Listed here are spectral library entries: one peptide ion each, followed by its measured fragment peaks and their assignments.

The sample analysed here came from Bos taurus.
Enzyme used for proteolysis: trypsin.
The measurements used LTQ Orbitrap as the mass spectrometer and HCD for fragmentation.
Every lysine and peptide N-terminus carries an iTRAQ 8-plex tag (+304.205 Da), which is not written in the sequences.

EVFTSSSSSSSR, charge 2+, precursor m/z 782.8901
- 110.07:2
- 111.91:2
- 112.09:2 = Imm-R-NH3
- 112.51:2
- 134.56:2
- 139.09:3
- 145.10:3
- 145.11:3
- 147.11:4
- 149.12:4
- 151.67:2
- 158.09:4 = y1-NH3
- 160.12:2
- 162.09:5
- 165.12:4
- 166.10:5
- 174.13:9
- 175.12:18 = y1
- 178.24:4
- 201.18:23
- 203.18:9
- 205.19:9
- 219.19:11
- 223.20:3
- 245.13:4 = y2-NH3
- 305.21:5 = cleaved tag
- 317.17:2
- 331.13:3
- 349.19:3 = y3
- 406.26:10 = a1
- 419.19:4 = y4-NH3
- 424.75:3
- 433.25:10
- 434.25:87 = b1
- 436.21:5 = y4
- 488.32:4
- 505.32:9 = a2
- 523.25:4 = y5
- 533.32:27 = b2
- 610.28:5 = y6
- 652.40:3 = a3
- 680.39:14 = b3
- 697.32:4 = y7
- 747.46:18
- 764.46:4
- 773.88:13 = precursor-H2O 2+
- 885.39:30 = y9
- 1032.46:48 = y10
- 1113.50:4 = y11-H2O
- 1131.52:56 = y11
- 1242.56:24
- 1260.57:100
- 1342.59:4
- 1344.60:4
- 1346.58:15
- 1416.66:4
- 1418.66:12
- 1419.69:4
- 1420.65:10
- 1422.67:13
- 1424.67:5
P(correct): 99%